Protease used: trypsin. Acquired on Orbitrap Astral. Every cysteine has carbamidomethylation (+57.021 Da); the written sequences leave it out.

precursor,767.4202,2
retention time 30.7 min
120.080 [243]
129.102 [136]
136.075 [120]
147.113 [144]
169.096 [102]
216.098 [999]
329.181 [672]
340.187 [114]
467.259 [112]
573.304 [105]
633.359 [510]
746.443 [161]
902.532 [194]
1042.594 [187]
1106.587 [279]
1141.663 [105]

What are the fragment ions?
immonium F 120.080
y1-H2O 129.102
y1 147.113
b2 216.098
b3 329.181
PLE internal 340.187
b5-H2O 467.259
y5 633.359
y6 746.443
y8 902.532
y10-CH4SO 1042.594
y10 1106.587
y11-CH4SO 1141.663

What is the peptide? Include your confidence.
TNLVGM(ox)GVLPLEFK
Posterior probability: 99%

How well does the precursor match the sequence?
Referenced to the computed m/z of 767.4209, the error is -0.9 ppm.